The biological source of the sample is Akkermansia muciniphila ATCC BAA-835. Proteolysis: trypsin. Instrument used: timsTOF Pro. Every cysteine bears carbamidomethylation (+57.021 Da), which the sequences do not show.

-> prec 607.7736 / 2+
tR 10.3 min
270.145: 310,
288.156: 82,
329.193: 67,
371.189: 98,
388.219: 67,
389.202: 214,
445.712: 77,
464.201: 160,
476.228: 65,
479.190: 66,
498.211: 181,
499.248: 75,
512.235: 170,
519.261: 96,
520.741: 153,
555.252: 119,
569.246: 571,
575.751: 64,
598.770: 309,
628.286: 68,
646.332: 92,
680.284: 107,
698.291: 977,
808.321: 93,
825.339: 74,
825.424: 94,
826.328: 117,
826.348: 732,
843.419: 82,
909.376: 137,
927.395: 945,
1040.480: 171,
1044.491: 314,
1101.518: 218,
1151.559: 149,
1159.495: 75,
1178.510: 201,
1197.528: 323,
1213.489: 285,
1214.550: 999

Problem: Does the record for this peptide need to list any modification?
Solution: No, none.

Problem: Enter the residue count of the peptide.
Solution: Length: 10 residues.

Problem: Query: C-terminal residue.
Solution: Arginine [R].

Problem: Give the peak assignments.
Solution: 498.211 y3+ | 569.246 y4+ | 698.291 y5+ | 826.348 y6+ | 927.395 y7+ | 464.201 y7++ | 1040.480 y8+ | 520.741 y8++ | 288.156 b3+ | 389.202 b4+ | 680.284 y5-H2O+ | 909.376 y7-H2O+ | 512.235 y8-NH3++ | 555.252 y9-H2O++ | 270.145 b3-H2O+ | 371.189 b4-H2O+ | 499.248 b5-H2O+ | 628.286 b6-H2O+ | 598.770 precursor-H2O++ | 1214.550 precursor+

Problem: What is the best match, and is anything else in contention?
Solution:
- SSLTQEACYR 0.99

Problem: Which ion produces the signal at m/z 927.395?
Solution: m/z 927.395 = y7+; the last 7 residues (TQEACYR), charge 1+.

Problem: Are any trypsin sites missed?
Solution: It has none.